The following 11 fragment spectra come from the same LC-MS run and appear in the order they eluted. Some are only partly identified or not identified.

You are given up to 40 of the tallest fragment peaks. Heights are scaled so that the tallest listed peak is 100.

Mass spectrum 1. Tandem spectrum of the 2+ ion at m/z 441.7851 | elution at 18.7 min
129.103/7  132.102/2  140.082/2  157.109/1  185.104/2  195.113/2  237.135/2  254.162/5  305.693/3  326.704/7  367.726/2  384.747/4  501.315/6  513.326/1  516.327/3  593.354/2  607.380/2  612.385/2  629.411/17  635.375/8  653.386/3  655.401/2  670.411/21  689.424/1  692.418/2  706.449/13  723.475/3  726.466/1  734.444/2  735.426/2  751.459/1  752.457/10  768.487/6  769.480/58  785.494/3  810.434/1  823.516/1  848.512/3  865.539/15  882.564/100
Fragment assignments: 132.102 is y1; 237.135 is b2-NH3; 254.162 is b2; 326.704 is b6(2+); 367.726 is b7-NH3(2+); 384.747 is y7-NH3(2+); 501.315 is y5; 612.385 is y6-NH3; 629.411 is y6; 635.375 is b6-NH3; 734.444 is b7-NH3; 768.487 is y7-NH3; 882.564 is prec
Candidate: PRKGGRVI
Probability: 90%
Calculated monoisotopic mass: 881.5559 Da | Share of listed intensity explained: 50%

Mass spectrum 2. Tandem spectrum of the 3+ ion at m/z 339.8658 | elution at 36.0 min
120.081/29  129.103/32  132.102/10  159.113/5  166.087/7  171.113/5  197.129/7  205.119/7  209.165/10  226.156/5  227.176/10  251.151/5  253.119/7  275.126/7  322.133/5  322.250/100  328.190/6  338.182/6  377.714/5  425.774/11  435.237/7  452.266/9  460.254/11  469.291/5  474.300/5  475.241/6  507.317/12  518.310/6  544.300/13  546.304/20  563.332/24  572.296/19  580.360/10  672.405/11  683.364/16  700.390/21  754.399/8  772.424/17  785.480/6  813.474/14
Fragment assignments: nothing assigned
Candidate: no confident match

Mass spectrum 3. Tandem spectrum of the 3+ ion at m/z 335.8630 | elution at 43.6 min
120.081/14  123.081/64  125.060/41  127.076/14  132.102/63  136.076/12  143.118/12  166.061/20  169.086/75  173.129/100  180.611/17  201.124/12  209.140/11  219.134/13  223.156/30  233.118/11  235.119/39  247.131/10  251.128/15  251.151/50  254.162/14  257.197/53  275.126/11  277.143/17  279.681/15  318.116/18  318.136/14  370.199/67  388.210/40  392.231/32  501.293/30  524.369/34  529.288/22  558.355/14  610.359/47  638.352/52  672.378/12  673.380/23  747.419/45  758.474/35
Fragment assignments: 132.102 is y1; 223.156 is a2; 251.151 is b2; 370.199 is b3-H2O; 388.210 is b3; 501.293 is b4; 610.359 is a5; 638.352 is b5
Candidate: HLHIHHVI
Probability: 90%
Calculated monoisotopic mass: 1004.5668 Da | Share of listed intensity explained: 31%

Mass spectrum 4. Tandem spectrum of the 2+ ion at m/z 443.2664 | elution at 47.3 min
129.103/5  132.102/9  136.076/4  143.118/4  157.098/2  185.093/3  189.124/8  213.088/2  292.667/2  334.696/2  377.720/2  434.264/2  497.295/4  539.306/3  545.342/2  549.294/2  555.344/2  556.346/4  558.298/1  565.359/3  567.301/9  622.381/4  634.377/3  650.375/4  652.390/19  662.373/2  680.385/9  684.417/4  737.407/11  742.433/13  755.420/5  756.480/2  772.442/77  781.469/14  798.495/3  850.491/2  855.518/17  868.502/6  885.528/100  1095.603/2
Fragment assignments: nothing assigned
Candidate: no reliable match

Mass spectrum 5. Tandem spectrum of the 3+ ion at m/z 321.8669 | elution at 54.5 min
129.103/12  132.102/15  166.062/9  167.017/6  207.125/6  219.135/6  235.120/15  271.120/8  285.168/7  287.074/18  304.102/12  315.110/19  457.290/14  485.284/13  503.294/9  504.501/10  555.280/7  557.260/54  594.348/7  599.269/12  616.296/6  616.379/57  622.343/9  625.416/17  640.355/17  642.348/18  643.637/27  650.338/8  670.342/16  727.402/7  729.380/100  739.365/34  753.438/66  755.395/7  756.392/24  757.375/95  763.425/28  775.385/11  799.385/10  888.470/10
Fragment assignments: 132.102 is y1; 219.135 is y2; 640.355 is y7; 753.438 is y8
Candidate: LPLAVGPPSL
Probability: 35%
Lower-ranked matches: PLLPQVPSI (20%)
Another sequence also explains some of the peaks.

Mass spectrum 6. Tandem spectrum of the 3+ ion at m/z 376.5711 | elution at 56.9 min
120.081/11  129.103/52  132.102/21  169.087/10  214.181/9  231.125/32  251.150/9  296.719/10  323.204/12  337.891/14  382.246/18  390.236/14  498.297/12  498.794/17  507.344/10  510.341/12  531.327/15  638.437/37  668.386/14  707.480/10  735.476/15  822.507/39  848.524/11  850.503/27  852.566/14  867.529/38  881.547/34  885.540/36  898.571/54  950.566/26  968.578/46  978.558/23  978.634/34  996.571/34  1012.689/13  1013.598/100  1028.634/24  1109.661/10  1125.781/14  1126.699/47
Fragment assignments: nothing assigned
Candidate: not identified

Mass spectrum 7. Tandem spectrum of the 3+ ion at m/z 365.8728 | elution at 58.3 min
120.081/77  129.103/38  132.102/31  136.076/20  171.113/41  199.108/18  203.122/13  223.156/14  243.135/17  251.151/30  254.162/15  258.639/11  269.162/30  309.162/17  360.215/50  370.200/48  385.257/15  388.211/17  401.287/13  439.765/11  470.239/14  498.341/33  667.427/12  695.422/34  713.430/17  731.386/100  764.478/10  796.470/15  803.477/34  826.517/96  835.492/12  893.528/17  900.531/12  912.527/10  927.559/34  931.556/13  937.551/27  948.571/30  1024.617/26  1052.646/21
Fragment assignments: 132.102 is y1; 223.156 is a2; 251.151 is b2; 258.639 is b4(2+); 269.162 is y2; 309.162 is b5(2+); 360.215 is a3; 370.200 is b3-H2O; 388.211 is b3
Candidate: HLHQTPLHL
Probability: 95%
Calculated monoisotopic mass: 1094.5985 Da | Share of listed intensity explained: 23%

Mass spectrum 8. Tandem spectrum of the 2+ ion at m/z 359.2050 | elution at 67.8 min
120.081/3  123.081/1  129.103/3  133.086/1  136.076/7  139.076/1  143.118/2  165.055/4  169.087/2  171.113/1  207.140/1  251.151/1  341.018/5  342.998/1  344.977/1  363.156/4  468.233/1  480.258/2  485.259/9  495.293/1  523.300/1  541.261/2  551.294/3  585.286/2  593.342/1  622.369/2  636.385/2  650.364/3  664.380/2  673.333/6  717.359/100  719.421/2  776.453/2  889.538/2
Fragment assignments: nothing assigned
Candidate: not identified

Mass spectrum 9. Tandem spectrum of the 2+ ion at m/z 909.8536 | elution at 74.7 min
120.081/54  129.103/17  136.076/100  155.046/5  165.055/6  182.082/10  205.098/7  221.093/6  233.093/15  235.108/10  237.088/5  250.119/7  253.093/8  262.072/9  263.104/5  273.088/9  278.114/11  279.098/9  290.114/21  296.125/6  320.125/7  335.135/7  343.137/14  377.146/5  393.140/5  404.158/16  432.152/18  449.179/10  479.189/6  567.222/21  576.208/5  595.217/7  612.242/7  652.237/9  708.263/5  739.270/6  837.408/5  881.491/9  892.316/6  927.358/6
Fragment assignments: 120.081 is immonium F; 136.076 is immonium Y; 182.082 is y1; 205.098 is internal FG; 221.093 is b2; 235.108 is internal DF-CO; 250.119 is a3; 263.104 is internal DF; 278.114 is b3; 279.098 is y2-NH3; 296.125 is y2; 320.125 is internal DFG; 335.135 is b4; 377.146 is internal NDF; 393.140 is internal YND; 432.152 is b5-NH3; 449.179 is b5; 595.217 is b6-NH3; 612.242 is b6; 652.237 is b7-NH3; 739.270 is b8-NH3; 927.358 is b10
Candidate: YGGGNYGSGNYNDFGNY
Probability: 99%
Calculated monoisotopic mass: 1817.6918 Da | Share of listed intensity explained: 63%

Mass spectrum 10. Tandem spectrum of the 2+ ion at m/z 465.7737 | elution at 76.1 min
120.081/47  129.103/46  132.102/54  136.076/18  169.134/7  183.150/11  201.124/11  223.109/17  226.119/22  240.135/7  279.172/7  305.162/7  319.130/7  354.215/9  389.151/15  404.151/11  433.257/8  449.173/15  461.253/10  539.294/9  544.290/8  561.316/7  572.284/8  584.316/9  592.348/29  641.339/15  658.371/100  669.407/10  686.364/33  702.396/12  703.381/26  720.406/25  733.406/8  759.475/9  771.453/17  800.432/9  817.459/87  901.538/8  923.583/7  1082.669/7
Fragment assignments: 120.081 is immonium F; 132.102 is y1; 183.150 is a2; 279.172 is y2; 354.215 is internal PQK; 539.294 is internal PQKAGG; 592.348 is y6; 703.381 is y7-NH3; 720.406 is y7; 800.432 is y8-NH3; 817.459 is y8
Candidate: LPQKAGGFL
Probability: 98%
Calculated monoisotopic mass: 929.5335 Da | Share of listed intensity explained: 41%

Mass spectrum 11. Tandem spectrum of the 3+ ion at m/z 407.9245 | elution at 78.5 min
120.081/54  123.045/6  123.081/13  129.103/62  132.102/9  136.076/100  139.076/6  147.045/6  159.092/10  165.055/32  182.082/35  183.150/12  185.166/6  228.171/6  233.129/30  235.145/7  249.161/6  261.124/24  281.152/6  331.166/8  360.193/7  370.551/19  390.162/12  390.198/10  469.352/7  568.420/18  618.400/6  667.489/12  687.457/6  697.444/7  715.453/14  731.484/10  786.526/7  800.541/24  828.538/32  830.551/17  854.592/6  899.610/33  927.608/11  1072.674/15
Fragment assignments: 132.102 is y1; 136.076 is immonium Y; 233.129 is a2; 261.124 is b2; 360.193 is b3; 469.352 is internal KKVI; 687.457 is a6; 697.444 is b6-H2O; 715.453 is b6; 800.541 is a7; 828.538 is b7; 899.610 is a8; 927.608 is b8
Candidate: PYVKKVIVYL
Probability: 95%
Calculated monoisotopic mass: 1220.7533 Da | Share of listed intensity explained: 43%

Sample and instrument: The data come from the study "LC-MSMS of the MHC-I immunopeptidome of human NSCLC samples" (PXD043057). The origin of the sample is Homo sapiens. Recorded for this sample: material: lung tumor tissue; clinical group: non-small cell lung carcinoma; extract: MHC class I immunoprecipitation (W6/32), eluted peptides. No protease was added before measurement. The mass spectrometer was orbitrap.